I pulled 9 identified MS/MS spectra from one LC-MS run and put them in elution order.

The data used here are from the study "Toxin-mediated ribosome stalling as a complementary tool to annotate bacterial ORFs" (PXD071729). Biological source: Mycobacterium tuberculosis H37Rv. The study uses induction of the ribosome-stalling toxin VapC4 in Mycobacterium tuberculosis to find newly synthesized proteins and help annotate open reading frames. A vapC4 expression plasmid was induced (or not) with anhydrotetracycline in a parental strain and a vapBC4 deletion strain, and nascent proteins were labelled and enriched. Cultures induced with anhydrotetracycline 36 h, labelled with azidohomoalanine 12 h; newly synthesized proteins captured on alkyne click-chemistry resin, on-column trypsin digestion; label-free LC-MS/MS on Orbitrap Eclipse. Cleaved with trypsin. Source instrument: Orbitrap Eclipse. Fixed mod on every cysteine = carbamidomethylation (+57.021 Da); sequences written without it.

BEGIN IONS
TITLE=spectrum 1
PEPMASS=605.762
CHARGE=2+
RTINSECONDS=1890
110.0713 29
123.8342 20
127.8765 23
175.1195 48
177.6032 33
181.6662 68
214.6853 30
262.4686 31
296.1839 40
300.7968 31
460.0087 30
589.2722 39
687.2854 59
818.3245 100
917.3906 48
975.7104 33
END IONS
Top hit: HHDEPAMVTSS
Chance of being right: 90%
Peak assignments: imm(H) at 110.0713 | b6 at 687.2854 | b7 at 818.3245 | b8 at 917.3906

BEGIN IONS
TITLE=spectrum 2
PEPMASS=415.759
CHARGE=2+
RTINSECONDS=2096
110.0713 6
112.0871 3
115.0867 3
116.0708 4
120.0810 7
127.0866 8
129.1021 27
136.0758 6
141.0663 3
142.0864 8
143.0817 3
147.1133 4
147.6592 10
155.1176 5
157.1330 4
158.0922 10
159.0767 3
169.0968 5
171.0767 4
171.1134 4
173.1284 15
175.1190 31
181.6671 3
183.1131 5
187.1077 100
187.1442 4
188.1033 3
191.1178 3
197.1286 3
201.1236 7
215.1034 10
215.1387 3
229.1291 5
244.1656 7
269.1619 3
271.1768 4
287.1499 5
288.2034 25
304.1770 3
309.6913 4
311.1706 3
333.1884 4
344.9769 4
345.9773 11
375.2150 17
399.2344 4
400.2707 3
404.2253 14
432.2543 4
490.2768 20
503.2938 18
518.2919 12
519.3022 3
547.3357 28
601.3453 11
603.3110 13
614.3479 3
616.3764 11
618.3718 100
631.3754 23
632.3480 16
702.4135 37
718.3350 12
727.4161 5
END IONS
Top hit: KALTELR
Chance of being right: 99%
Peak assignments: imm(R-17) at 112.0871 | y1-17 at 158.0922 | y1 at 175.1190 | b2-17 at 183.1131 | y2-17 at 271.1768 | y2 at 288.2034 | y3-18 at 399.2344 | y4 at 518.2919 | y5-17 at 614.3479 | y5 at 631.3754 | y6 at 702.4135

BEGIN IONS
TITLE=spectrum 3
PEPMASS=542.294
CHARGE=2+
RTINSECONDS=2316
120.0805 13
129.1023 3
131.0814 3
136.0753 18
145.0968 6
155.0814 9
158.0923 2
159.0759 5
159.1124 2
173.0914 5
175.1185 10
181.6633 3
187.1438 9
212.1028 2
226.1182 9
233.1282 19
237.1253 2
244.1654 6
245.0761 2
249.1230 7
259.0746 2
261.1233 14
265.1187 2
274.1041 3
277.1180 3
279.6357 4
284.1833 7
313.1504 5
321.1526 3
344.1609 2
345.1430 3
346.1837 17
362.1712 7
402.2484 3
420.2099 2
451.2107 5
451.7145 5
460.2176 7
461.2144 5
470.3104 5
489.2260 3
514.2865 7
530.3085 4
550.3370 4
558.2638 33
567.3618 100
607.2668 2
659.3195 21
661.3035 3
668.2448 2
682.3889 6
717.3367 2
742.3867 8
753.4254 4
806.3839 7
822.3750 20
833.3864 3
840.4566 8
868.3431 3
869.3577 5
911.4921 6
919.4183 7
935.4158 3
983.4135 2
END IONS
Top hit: ATASADPPVVR
Chance of being right: 99%
Peak assignments: a2 at 145.0968 | b2-18 at 155.0814 | y1-17 at 158.0923 | b2 at 173.0914 | y1 at 175.1185 | b3-18 at 226.1182 | int(SAD) at 274.1041 | y5^2 at 284.1833 | b4-18 at 313.1504 | int(ASAD) at 345.1430 | y4 at 470.3104 | y5-17 at 550.3370 | y5 at 567.3618 | y6 at 682.3889 | y7 at 753.4254 | y8 at 840.4566 | y9 at 911.4921

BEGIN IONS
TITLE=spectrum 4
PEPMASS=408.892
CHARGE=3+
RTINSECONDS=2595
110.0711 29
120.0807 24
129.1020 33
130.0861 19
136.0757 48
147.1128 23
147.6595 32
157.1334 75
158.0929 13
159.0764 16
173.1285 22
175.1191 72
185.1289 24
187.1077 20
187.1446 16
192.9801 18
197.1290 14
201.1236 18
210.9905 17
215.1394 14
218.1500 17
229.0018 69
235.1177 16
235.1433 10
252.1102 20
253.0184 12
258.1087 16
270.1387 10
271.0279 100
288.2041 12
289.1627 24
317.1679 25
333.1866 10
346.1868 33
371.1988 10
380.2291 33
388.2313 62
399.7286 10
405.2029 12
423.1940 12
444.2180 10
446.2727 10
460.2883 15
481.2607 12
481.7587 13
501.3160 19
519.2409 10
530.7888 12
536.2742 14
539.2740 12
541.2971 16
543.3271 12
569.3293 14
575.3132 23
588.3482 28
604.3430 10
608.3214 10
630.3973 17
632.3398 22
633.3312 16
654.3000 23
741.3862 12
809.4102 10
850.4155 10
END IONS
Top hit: IAADLPSTATHK
Chance of being right: 90%
Peak assignments: imm(H) at 110.0711 | y1-18 at 129.1020 | y1-17 at 130.0861 | y1 at 147.1128 | a2 at 157.1334 | b2 at 185.1289 | b4 at 371.1988 | y7 at 741.3862

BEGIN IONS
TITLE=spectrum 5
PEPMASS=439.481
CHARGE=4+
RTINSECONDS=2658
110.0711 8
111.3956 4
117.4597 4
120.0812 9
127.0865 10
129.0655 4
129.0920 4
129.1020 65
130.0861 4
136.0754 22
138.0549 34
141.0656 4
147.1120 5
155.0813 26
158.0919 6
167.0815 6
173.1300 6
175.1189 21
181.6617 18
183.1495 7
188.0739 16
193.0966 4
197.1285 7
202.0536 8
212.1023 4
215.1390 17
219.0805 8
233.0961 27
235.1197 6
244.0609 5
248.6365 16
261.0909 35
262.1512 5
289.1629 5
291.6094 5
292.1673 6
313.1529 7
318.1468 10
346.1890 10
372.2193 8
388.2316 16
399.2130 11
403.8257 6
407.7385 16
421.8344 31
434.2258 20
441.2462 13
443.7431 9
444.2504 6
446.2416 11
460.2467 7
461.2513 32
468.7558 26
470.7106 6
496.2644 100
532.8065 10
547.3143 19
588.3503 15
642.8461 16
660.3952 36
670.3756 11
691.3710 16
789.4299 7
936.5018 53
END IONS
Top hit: MELPGYKPNTKPHSR
Chance of being right: 99%
Peak assignments: imm(H) at 110.0711 | int(PG-28) at 127.0865 | imm(Y) at 136.0754 | int(PG) at 155.0813 | y1-17 at 158.0919 | y1 at 175.1189 | int(PN) at 212.1023 | a2 at 233.0961 | int(PH) at 235.1197 | y4^2 at 248.6365 | b2 at 261.0909 | y2 at 262.1512 | int(YK) at 292.1673 | int(PNT) at 313.1529 | int(PGY) at 318.1468 | y12^4 at 346.1890 | y3 at 399.2130 | int(KPNT) at 441.2462 | int(PGYK) at 446.2416 | y8-17^2 at 460.2467 | y12^3 at 461.2513 | y8^2 at 468.7558 | y4 at 496.2644 | y9^2 at 532.8065 | y11^2 at 642.8461 | y12^2 at 691.3710 | y8 at 936.5018

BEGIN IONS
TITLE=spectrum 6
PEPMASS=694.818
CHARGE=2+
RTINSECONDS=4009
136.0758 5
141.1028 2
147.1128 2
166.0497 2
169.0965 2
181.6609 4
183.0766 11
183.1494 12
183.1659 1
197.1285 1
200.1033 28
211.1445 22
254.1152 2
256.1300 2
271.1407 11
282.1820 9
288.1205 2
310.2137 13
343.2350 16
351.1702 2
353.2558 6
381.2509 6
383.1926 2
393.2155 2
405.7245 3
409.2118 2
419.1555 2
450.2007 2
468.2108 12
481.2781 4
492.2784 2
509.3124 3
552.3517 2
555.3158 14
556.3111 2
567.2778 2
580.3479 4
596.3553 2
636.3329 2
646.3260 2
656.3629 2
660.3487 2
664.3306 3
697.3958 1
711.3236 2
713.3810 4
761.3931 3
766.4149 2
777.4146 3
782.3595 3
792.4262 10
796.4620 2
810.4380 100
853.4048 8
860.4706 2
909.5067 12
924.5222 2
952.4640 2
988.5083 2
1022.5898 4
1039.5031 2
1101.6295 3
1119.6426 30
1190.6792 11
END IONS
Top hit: ADYSVAAYANGMR
Chance of being right: 90%
Peak assignments: imm(Y) at 136.0758 | b4-18 at 419.1555 | y6 at 711.3236 | y7 at 782.3595 | y8 at 853.4048 | y9 at 952.4640 | y10 at 1039.5031
Likely also present: AQAPLVPGTPDPVK/2 at m/z 695.39, with y1 at 147.1128 | b2 at 200.1033 | b3 at 271.1407 | y3 at 343.2350 | b5 at 481.2781 | y5 at 555.3158 | b6 at 580.3479 | y6 at 656.3629 | y7 at 713.3810 | y8 at 810.4380 | y9 at 909.5067 | y10 at 1022.5898 | y11 at 1119.6426 | y12 at 1190.6792

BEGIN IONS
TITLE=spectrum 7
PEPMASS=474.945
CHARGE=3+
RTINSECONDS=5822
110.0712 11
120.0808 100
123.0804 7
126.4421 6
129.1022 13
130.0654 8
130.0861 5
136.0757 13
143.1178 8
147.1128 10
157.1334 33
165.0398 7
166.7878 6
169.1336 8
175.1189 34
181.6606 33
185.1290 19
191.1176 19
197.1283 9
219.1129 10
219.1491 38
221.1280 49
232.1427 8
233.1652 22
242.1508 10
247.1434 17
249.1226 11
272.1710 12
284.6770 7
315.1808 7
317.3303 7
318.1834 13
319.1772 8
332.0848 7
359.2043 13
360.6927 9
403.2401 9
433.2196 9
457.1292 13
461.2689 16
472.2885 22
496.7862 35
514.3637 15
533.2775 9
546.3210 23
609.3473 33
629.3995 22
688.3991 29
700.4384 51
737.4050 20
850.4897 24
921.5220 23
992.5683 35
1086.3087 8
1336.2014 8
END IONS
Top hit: LAFVAALQHLSPR
Chance of being right: 99%
Peak assignments: imm(H) at 110.0712 | imm(F) at 120.0808 | a2 at 157.1334 | y1 at 175.1189 | b2 at 185.1290 | int(AF-28) at 191.1176 | int(AF) at 219.1129 | int(FV-28) at 219.1491 | int(LQ) at 242.1508 | int(FV) at 247.1434 | y2 at 272.1710 | int(AFV) at 318.1834 | y3 at 359.2043 | y6-17^2 at 360.6927 | y8^2 at 461.2689 | y4 at 472.2885 | y9^2 at 496.7862 | y10^2 at 546.3210 | y5 at 609.3473 | y6 at 737.4050 | y7 at 850.4897 | y8 at 921.5220 | y9 at 992.5683

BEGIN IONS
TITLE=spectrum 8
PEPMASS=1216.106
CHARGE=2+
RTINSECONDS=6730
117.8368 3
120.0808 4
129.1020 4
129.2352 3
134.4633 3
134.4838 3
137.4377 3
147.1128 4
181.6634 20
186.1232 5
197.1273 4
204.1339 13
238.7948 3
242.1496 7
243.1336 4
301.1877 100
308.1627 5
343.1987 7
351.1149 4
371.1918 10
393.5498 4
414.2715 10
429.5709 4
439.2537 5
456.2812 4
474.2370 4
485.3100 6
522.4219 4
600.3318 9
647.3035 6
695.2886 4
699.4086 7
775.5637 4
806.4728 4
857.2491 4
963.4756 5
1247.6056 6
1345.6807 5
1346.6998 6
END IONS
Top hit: AGIELDDGPAFVDDFAVVDAIPGK
Chance of being right: 90%
Peak assignments: imm(F) at 120.0808 | y1-18 at 129.1020 | y1 at 147.1128 | y2-18 at 186.1232 | y2 at 204.1339 | b3 at 242.1496 | int(IE) at 243.1336 | y3 at 301.1877 | a4 at 343.1987 | b4 at 371.1918 | y4 at 414.2715 | y5 at 485.3100 | y6 at 600.3318 | y7 at 699.4086 | y13 at 1345.6807

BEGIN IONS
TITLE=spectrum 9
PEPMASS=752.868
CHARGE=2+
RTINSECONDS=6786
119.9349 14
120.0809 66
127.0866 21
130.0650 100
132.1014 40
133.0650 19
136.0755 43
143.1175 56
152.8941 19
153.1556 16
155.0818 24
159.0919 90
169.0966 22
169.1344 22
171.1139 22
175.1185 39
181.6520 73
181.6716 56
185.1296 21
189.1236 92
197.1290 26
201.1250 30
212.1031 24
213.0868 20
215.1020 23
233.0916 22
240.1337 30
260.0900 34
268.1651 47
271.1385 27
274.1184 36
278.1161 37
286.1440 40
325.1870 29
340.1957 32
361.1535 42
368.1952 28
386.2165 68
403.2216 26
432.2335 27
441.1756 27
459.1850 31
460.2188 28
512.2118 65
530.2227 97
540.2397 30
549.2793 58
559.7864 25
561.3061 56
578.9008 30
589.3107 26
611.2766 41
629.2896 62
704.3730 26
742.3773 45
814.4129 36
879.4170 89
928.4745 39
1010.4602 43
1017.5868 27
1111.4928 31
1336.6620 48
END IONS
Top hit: SGDAGAAVLSSWVDGL
Chance of being right: 99%
Peak assignments: y1 at 132.1014 | imm(W) at 159.0919 | y2-18 at 171.1139 | y2 at 189.1236 | b3 at 260.0900 | int(AGAA) at 271.1385 | y3-18 at 286.1440 | int(SSW) at 361.1535 | y4 at 403.2216 | b6-18 at 441.1756 | b6 at 459.1850 | int(SSWV) at 460.2188 | b7-18 at 512.2118 | b7 at 530.2227 | b8-18 at 611.2766 | b8 at 629.2896 | b9 at 742.3773
Likely also present: YNPAVIAQAFATMGCLYPNR/3 at m/z 753.04, with y1 at 175.1185 | b2 at 278.1161 | y3 at 386.2165 | y4 at 549.2793 | y7 at 879.4170 | y8 at 1010.4602